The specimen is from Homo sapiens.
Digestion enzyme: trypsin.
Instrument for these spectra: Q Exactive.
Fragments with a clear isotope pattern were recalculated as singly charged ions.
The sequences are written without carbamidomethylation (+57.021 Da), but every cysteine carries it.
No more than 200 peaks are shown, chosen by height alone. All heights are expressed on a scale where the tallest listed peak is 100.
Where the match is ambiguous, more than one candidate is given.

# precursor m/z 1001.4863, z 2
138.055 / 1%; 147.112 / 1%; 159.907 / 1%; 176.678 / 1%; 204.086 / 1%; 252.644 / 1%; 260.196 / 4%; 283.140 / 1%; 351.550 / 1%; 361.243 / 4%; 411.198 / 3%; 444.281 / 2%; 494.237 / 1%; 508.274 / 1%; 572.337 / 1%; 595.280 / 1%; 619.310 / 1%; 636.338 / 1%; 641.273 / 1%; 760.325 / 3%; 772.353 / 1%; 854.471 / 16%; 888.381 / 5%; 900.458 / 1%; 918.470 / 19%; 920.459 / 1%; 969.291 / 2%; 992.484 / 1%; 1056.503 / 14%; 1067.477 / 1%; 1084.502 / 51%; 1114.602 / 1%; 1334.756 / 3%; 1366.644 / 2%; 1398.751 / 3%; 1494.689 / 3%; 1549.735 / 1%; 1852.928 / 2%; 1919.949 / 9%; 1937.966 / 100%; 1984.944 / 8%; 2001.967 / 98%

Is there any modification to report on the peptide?
The answer is yes: oxidation on M15.

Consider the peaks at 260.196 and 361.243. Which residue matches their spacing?
With a residue mass of 101.048, threonine (T) matches the gap of 101.047.

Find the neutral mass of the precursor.
It is 2000.958 Da, since (m/z − 1.00728) × 2 gives that value.

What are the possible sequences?
SGQSEDRQPVPGQQM(ox)TLK - 99%

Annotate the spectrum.
ion	m/z
y(1)	147.112
y(2)	260.196
y(3)	361.243
y(4)	508.274
y(5)	636.338
y(8)	918.470
y(10)	1114.602
y(12)	1398.751
b(7)	760.325
b(8)	888.381
b(10)	1084.502
b(13)	1366.644
b(14)	1494.689
y(4)-CH4SO	444.281
y(5)-CH4SO	572.337
y(5)-NH3	619.310
y(8)-CH4SO	854.471
y(8)-H2O	900.458
y(12)-CH4SO	1334.756
y(16)-H2O^2	920.459
b(10)-NH3	1067.477
a(10)	1056.503
prec-H2O^2	992.484
prec	2001.967
PGQ internal	283.140
PGQQ internal	411.198